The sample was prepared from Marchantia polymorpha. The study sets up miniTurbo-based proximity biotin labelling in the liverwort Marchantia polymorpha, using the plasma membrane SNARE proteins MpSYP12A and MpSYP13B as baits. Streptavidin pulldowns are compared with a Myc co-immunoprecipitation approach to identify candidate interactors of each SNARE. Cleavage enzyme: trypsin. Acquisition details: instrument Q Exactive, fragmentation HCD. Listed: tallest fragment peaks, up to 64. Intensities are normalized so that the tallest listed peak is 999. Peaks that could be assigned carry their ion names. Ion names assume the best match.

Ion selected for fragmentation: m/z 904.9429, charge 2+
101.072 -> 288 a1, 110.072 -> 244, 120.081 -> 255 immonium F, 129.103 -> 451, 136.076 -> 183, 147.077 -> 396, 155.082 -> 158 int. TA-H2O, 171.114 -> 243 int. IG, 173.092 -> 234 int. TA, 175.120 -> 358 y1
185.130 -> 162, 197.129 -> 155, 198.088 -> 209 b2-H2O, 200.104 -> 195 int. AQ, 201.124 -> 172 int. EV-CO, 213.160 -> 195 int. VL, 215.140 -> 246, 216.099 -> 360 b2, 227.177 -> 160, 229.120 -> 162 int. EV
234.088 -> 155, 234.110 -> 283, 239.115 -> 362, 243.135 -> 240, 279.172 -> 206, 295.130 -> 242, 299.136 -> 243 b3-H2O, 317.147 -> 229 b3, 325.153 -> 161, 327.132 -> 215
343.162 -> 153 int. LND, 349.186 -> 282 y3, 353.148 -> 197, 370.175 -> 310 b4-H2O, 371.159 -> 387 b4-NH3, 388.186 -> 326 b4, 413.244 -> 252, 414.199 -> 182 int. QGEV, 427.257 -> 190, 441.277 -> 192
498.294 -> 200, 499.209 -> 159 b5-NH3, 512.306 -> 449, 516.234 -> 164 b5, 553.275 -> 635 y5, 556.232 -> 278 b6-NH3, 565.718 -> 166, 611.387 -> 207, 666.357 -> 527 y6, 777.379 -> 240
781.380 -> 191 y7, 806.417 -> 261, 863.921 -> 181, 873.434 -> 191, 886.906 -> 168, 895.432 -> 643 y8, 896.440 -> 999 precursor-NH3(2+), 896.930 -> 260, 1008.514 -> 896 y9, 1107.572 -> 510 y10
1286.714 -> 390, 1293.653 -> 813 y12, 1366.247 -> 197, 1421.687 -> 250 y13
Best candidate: QSTAQGEVLNDIGFSSR 99%
Modifications: none
Chemical formula: C75H121N23O29
Theoretical neutral mass: 1807.8701 Da
Matched intensity: 59%
Bond coverage: 12 of 16
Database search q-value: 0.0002
Precursor neutral mass: 1807.871 Da
Order not fixed by the main ion series: Q1-S2, G6-E7, G13-F14